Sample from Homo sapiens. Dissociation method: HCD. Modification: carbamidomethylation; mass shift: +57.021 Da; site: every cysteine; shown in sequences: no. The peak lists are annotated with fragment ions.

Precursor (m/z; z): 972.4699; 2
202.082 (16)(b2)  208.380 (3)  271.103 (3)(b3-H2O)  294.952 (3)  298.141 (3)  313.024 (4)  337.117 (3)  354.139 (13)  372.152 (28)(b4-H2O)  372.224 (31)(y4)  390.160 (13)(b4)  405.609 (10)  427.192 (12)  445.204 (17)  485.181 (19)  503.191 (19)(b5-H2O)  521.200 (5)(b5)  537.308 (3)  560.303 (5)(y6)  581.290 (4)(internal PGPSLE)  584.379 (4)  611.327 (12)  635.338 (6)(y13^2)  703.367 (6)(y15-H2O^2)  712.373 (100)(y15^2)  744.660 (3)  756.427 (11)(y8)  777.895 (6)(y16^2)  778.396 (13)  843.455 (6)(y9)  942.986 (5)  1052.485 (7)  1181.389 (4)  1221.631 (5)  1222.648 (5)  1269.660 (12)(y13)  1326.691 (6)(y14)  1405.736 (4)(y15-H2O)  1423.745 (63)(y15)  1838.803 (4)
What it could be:
#1 SNSTMPGPSLESPVSTPAGK | strong
Modified residues: none
Molecular formula: C81H134N22O31S
Calculated mass: 1942.9306 Da
Mass error: -2.8 ppm
Explained intensity: 70%
Cleavages seen: 9 of 19
Protein: Deaminated glutathione amidase (NIT1, Q86X76)
Protein's organism: Homo sapiens
Observed mass: 1942.925 Da
Order not shown by the fragments: S1-N2, S3-T4, P8-E11, P13-V14, S15-T16, P17-K20